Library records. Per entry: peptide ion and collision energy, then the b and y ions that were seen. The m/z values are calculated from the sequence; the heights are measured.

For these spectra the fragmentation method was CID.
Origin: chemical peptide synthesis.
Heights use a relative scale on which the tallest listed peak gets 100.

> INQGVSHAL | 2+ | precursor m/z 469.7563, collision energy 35
203.1390 7 y2
228.1343 48 b2
263.6528 3 y5 2+
340.1979 14 y3
356.1928 60 b3
368.6905 7 b7 2+
404.2090 60 b8 2+
413.2143 73 b4
427.2299 100 y4
512.2827 33 b5
526.2984 25 y5
583.3198 90 y6
599.3148 3 b6
711.3784 88 y7
736.3737 12 b7
807.4108 14 b8
825.4213 20 y8

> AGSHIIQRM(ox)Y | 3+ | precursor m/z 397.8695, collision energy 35
129.0659 3 b2
182.0812 6 y1
216.0979 1 b3
233.6241 1 b5 2+
290.1661 6 b6 2+
307.1418 3 y4 2+
329.1166 2 y2
353.1568 3 b4
354.1954 5 b7 2+
363.6838 3 y5 2+
420.2258 2 y6 2+
432.2459 4 b8 2+
466.2408 5 b5
485.2177 11 y3
488.7553 6 y7 2+
505.7636 13 b9 2+
532.2713 35 y8 2+
560.7820 100 y9 2+
579.3250 3 b6
613.2762 21 y4
726.3604 3 y5

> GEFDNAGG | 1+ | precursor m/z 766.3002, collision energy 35
318.1408 2 y4
334.1397 2 b3
433.1678 5 y5
449.1667 3 b4
563.2096 17 b5
580.2361 22 y6
634.2467 100 b6
691.2682 16 b7

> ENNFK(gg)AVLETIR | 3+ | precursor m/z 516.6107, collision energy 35
175.1190 11 y1
244.0928 5 b2
259.6503 2 y4 2+
288.2030 15 y2
316.1923 29 y5 2+
358.1357 4 b3
365.7265 19 y6 2+
374.1747 4 b5 2+
389.2507 37 y3
401.2451 34 y7 2+
409.6932 2 b6 2+
459.2274 20 b7 2+
505.2041 43 b4
518.2933 1 y4
522.3140 4 y8 2+
580.2908 8 b9 2+
595.8482 7 y9 2+
630.8146 11 b10 2+
631.3774 100 y5
652.8697 19 y10 2+
687.3566 6 b11 2+
709.8912 10 y11 2+
730.4457 16 y6
747.3420 3 b5
801.4828 29 y7
818.3792 2 b6
917.4476 3 b7
1030.5316 1 b8

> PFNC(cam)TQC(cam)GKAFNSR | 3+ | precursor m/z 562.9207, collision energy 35
245.1284 6 b2
262.1510 1 y2
359.1714 4 b3
376.1939 3 y3
390.2116 1 y7 2+
470.2269 3 y8 2+
519.2020 2 b4
523.2623 7 y4
534.2562 5 y9 2+
547.2313 1 b9 2+
582.7499 1 b10 2+
584.7800 8 y10 2+
594.2994 16 y5
656.2841 2 b11 2+
664.7953 17 y11 2+
713.3055 13 b12 2+
722.3944 100 y6
748.3083 2 b6
779.4158 3 y7
795.3510 41 y13 2+
939.4465 2 y8
1067.5051 1 y9

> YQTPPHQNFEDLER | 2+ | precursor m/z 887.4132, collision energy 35
292.1292 2 b2
393.1768 2 b3
417.2456 6 y3
532.2725 3 y4
594.2756 12 y9 2+
642.8020 6 y10 2+
661.3151 1 y5
691.3284 100 y11 2+
724.3413 4 b6
741.8522 29 y12 2+
808.3835 2 y6
852.3999 4 b7
922.4265 6 y7
966.4428 2 b8
1050.4851 4 y8
1187.5439 3 y9
1242.5538 2 b10
1284.5967 6 y10
1357.5808 4 b11
1381.6495 14 y11
1482.6971 3 y12
1599.7074 2 b13

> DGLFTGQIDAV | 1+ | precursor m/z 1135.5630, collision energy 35
433.2082 1 b4
534.2559 3 b5
545.2930 3 y5
591.2773 1 b6
602.3144 5 y6
703.3621 15 y7
719.3359 19 b7
832.4199 62 b8
850.4305 14 y8
947.4469 32 b9
963.5146 3 y9
1018.4840 100 b10
1020.5360 6 y10

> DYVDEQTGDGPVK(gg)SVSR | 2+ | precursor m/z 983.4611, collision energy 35
279.0975 1 b2
361.2194 4 y3
378.1660 3 b3
448.2514 35 y4
472.2696 2 y8 2+
493.1929 3 b4
608.8177 2 y11 2+
622.2355 8 b5
672.8469 2 y12 2+
690.3893 34 y5
737.3682 11 y13 2+
750.2941 6 b6
789.4577 2 y6
794.8817 18 y14 2+
844.4159 10 y15 2+
851.3417 12 b7
886.5105 19 y7
908.3632 6 b8
925.9476 9 y16 2+
943.5320 100 y8
1023.3901 14 b9
1058.5588 15 y9
1080.4116 3 b10
1115.5803 52 y10
1216.6281 44 y11
1276.5328 6 b12
1344.6866 14 y12
1473.7292 4 y13
1518.6707 14 b13
1588.7561 6 y14
1605.7028 2 b14
1687.8246 1 y15
1704.7711 4 b15
1791.8032 2 b16

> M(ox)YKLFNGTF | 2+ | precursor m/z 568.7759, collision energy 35
166.0863 11 y1
267.1339 11 y2
311.1060 11 b2
324.1554 5 y3
407.2018 3 b6 2+
413.7265 2 y7 2+
435.7126 4 b7 2+
438.1983 8 y4
439.2010 7 b3
486.2364 100 b8 2+
495.2582 3 y8 2+
552.2850 22 b4
585.2667 6 y5
698.3508 9 y6
699.3535 28 b5
813.3964 19 b6
826.4457 20 y7
870.4178 16 b7
971.4655 44 b8
989.5091 2 y8

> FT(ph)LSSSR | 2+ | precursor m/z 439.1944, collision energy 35
175.1190 7 y1
262.1510 7 y2
275.1532 2 y5 2+
329.0897 42 b2
349.1830 25 y3
365.6602 3 y6 2+
529.2058 6 b4
549.2991 100 y5
616.2378 1 b5
703.2698 1 b6
730.3131 14 y6